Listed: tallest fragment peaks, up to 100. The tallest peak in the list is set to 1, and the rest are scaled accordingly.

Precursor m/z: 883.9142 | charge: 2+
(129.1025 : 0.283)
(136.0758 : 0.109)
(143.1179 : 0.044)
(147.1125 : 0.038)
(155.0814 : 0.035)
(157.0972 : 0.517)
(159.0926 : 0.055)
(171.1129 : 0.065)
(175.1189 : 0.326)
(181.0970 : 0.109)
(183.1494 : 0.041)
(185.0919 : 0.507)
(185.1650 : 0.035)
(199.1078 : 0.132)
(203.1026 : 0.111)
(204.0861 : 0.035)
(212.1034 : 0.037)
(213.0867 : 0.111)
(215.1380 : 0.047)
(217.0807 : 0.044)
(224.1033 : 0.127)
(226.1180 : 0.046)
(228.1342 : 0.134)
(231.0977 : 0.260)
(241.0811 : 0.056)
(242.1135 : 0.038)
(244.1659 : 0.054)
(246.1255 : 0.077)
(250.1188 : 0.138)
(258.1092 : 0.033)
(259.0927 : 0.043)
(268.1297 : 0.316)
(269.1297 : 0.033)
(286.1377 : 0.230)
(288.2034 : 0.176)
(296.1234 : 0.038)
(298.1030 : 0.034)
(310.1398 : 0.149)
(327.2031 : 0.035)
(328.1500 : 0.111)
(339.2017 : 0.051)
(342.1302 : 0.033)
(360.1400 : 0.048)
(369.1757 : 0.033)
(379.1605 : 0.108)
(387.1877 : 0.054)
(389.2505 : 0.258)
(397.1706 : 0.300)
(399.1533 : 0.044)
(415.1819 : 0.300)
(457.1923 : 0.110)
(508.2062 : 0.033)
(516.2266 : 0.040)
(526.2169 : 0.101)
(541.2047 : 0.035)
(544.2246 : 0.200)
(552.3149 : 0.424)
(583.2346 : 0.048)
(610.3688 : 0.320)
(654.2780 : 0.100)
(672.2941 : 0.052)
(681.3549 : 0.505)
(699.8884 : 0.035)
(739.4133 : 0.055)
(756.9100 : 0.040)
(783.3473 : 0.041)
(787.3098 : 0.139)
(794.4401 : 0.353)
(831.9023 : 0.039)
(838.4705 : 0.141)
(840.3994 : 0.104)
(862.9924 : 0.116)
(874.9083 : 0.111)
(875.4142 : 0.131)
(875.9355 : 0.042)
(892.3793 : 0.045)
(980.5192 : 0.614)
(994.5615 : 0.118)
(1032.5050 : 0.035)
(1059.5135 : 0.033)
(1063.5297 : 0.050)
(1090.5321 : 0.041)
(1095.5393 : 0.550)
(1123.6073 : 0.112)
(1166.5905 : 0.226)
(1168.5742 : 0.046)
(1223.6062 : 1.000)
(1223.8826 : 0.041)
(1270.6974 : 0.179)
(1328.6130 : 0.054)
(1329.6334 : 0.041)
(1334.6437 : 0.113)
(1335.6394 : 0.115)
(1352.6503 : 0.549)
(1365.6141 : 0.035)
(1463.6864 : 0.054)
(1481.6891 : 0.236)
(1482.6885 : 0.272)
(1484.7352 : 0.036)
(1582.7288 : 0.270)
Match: SPTEEGADWIEYTLR
Confidence in the match: 0.99
Modifications: none; Elemental formula: C78H115N19O28; Theoretical neutral mass: 1765.8159 Da; Precursor error: -1.2 ppm; Share of listed intensity explained: 76%; Species: Nematostella vectensis; Order not fixed by the main ion series: none
Fragment annotation: 175.1189 is y(1) | 288.2034 is y(2) | 389.2505 is y(3) | 552.3149 is y(4) | 681.3549 is y(5) | 794.4401 is y(6) | 980.5192 is y(7) | 1095.5393 is y(8) | 1166.5905 is y(9) | 1223.6062 is y(10) | 1352.6503 is y(11) | 1481.6891 is y(12) | 1582.7288 is y(13) | 840.3994 is y(14) 2+ | 185.0919 is b(2) | 286.1377 is b(3) | 415.1819 is b(4) | 544.2246 is b(5) | 787.3098 is b(8) | 1334.6437 is y(11)-H2O | 1463.6864 is y(12)-H2O | 268.1297 is b(3)-H2O | 397.1706 is b(4)-H2O | 526.2169 is b(5)-H2O | 583.2346 is b(6)-H2O | 654.2780 is b(7)-H2O | 157.0972 is a(2) | 387.1877 is a(4) | 516.2266 is a(5) | 874.9083 is precursor-H2O 2+ | 171.1129 is int(PT-CO) | 181.0970 is int(PT-H2O) | 199.1078 is int(PT) | 203.1026 is int(TE-CO) | 213.0867 is int(TE-H2O) | 215.1380 is int(TL) | 231.0977 is int(TE) | 241.0811 is int(EE-H2O) | 258.1092 is int(EGA) | 259.0927 is int(EE) | 310.1398 is int(PTE-H2O) | 328.1500 is int(PTE) | 342.1302 is int(TEE-H2O) | 360.1400 is int(TEE) | 457.1923 is int(PTEE) | 136.0758 is imm. Y | 159.0926 is imm. W | 875.4142 is precursor-H2O 2+ iso1 | 1335.6394 is y(11)-H2O iso1 | 1482.6885 is y(12) iso1

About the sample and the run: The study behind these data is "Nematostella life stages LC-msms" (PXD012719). Organism(s): Nematostella vectensis. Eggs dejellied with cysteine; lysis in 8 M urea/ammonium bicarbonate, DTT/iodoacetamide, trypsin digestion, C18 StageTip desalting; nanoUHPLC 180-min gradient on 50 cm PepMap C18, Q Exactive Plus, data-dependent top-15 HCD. The peptides come from proteins digested with trypsin. Fragmented using HCD.